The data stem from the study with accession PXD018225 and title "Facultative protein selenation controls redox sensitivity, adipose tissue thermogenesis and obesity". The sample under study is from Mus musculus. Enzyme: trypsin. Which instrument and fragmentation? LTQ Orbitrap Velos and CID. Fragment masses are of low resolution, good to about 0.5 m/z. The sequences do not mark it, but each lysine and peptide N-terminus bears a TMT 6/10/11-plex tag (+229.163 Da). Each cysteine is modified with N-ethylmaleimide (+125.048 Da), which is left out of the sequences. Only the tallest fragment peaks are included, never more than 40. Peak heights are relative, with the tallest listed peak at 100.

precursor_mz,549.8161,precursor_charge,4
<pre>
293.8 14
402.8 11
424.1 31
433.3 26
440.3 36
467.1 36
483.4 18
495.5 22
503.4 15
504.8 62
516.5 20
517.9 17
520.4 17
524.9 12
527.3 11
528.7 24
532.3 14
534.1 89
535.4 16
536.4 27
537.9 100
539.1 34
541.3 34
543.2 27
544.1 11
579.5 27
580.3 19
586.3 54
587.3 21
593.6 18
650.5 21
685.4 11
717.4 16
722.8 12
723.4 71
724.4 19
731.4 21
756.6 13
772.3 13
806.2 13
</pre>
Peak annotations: y4 at 586.3 | y4^2 at 293.8 | y5 +V at 685.4 | b3 +LLH at 593.6 | b4 +G at 650.5 | b7^3 +M[Oxidation]KD at 424.1 | b8^3 +E at 467.1 | b9^2 +I at 756.6 | b9^3 at 504.8 | b10^2 +V at 806.2 | b10^3 at 537.9 | y4 isotope at 587.3
Peptide call: LLHGM[Oxidation]KDEIVPWQR - high, 90%
Chemical formula: C94[13C]8H164N24[15N]2O25S
Calculated mass: 2195.2291 Da
Precursor mass error: +2.8 ppm
From protein: Palmitoyl-protein thioesterase ABHD10, mitochondrial (Abhd10, Q6PE15)
Position in protein: 234-247
Protein's organism: Mus musculus
Measured neutral mass: 2195.235 Da